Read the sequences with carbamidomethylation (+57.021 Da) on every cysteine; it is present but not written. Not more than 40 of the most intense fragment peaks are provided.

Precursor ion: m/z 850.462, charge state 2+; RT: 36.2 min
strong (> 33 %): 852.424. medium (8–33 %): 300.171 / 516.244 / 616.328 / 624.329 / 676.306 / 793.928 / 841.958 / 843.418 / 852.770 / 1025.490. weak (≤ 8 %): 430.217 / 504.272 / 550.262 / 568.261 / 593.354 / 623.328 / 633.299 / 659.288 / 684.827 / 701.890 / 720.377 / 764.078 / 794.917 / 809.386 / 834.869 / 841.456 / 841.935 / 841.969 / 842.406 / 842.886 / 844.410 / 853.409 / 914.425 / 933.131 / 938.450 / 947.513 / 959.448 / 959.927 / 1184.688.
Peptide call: IWESPELSAEIGLKK
Est. probability: 30%
Other candidates: IWESPELSAELGLKK (30%); other (40%)
Precursor neutral mass: 1698.909 Da
Interpreted peaks (best match):
300.171: b2
516.244: b4
793.928: y14^2+
841.456: precursor-18^2+
841.958: precursor-17^2+
1184.688: y11

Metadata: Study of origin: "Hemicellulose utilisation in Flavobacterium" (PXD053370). Species: Flavobacterium sp. F52. Whole-cell proteomics of Flavobacterium strains grown on xyloglucan versus glucose as sole carbon source to identify the machinery for xyloglucan utilisation. Triplicate cultures were compared by label-free quantification, revealing an induced polysaccharide utilisation locus (XyGUL). Sample details: strain: DSM2064 (UW101); material: whole cells; medium: minimal A medium with xyloglucan. The digestion used trypsin. Instrument for these spectra: Orbitrap Fusion.